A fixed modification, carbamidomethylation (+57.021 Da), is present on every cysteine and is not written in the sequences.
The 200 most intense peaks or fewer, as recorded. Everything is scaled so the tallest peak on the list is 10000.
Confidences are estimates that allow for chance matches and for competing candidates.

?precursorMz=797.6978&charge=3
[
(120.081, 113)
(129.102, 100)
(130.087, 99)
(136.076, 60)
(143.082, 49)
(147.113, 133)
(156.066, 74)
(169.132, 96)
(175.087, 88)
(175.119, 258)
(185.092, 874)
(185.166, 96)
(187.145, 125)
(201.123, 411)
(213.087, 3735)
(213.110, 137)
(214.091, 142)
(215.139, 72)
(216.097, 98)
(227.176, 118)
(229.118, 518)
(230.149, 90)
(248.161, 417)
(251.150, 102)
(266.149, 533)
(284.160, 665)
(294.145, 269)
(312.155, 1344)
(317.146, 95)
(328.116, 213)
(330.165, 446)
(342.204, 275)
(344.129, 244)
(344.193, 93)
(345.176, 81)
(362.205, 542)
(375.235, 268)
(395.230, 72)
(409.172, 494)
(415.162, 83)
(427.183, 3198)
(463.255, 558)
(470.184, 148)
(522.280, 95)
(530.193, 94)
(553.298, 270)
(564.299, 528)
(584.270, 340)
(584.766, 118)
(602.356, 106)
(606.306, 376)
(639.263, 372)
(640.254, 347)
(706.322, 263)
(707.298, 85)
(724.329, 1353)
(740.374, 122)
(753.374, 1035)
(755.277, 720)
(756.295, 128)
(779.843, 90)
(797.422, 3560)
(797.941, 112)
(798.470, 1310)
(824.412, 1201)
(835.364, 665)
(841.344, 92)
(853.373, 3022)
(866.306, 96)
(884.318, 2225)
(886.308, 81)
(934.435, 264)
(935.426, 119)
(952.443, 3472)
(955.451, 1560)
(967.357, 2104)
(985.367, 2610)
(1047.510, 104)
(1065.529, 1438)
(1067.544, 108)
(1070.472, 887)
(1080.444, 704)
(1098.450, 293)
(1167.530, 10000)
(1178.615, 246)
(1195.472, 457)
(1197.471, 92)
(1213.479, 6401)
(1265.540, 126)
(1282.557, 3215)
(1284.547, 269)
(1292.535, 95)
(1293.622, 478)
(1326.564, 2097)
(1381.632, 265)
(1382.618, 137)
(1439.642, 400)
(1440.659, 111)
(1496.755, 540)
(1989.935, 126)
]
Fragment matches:
* 147.113 = y1
* 248.161 = y2
* 362.205 = y3
* 463.255 = y4
* 564.299 = y5
* 724.329 = y6
* 853.373 = y7
* 427.183 = y7 2+
* 952.443 = y8
* 1065.529 = y9
* 1178.615 = y10
* 1293.622 = y11
* 251.150 = b2
* 640.254 = b5
* 755.277 = b6
* 884.318 = b7
* 985.367 = b8
* 1098.450 = b9
* 1213.479 = b10
* 1326.564 = b11
* 1439.642 = b12
* 129.102 = y1-H2O
* 130.087 = y1-NH3
* 230.149 = y2-H2O
* 344.193 = y3-H2O
* 345.176 = y3-NH3
* 706.322 = y6-H2O
* 707.298 = y6-NH3
* 835.364 = y7-H2O
* 934.435 = y8-H2O
* 935.426 = y8-NH3
* 1047.510 = y9-H2O
* 866.306 = b7-H2O
* 967.357 = b8-H2O
* 1080.444 = b9-H2O
* 1195.472 = b10-H2O
* 187.145 = internal-TL-CO
* 201.123 = internal-LD-CO
* 215.139 = internal-TL
* 216.097 = internal-TN
* 227.176 = internal-LL
* 229.118 = internal-LD
* 312.155 = internal-TLD-H2O
* 317.146 = internal-TTN
* 330.165 = internal-TLD
* 342.204 = internal-LDL
Proposed sequence: HLNCDDETLDLLVECTTNTK
Estimated confidence: 99%
Calculated mass: 2390.0730 Da
Bond coverage: 16 of 19
Source protein: Uncharacterized protein LOC113494674 (LOC113494674, A0A7E5VKN5)

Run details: The study's record names Spodoptera frugiperda and Trichoplusia ni. Digestion enzyme: trypsin. These are deconvoluted peaks, so an ion of higher charge, the precursor included, can appear at its 1+ m/z.